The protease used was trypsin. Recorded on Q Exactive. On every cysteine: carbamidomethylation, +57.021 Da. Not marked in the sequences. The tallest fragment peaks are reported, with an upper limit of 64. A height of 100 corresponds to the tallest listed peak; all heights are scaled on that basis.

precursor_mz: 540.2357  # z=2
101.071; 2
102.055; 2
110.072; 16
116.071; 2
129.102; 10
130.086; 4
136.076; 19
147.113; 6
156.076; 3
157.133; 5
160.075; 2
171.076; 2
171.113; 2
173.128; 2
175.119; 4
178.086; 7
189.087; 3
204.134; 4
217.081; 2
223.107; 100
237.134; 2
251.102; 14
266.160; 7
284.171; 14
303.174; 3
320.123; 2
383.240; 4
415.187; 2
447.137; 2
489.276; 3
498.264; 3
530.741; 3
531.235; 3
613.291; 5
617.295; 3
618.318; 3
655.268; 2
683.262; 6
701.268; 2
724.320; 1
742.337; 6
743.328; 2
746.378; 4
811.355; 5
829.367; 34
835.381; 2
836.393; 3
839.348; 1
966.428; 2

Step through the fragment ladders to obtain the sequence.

The neutral mass of the precursor (m/z 540.2357, 2+) is 1078.457 Da.

In the y series, reading runs from the C-terminus and begins at water plus a proton (19.018):
y1 147.113: +128.095 = K
y2 284.171: +137.058 = H
y3 383.240: +99.069 = V
y4 498.264: +115.024 = D
y5 613.291: +115.027 = D
y6 742.337: +129.046 = E
y7 829.367: +87.030 = S
End of the y ladder to MH+: 250.10 = a gap, perhaps S + Y

What the steps support is (250.10 Da)SEDDVHK; they leave the rest open.

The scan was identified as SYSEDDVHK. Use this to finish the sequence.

SY accounts for the 250.10 gap (calc. 250.095).
The peptide's calculated mass is 1078.457 Da.

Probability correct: 99%
Peak annotations:
102.06	imm E
110.07	imm H
129.10	y1-H2O
130.09	y1-NH3
136.08	imm Y
147.11	y1
189.09	SE-CO internal
217.08	SE internal
223.11	a2
237.13	VH internal
251.10	b2
266.16	y2-H2O
284.17	y2
320.12	b3-H2O
383.24	y3
415.19	y7^2
447.14	SEDD internal
498.26	y4
613.29	y5
724.32	y6-H2O
742.34	y6
811.36	y7-H2O
829.37	y7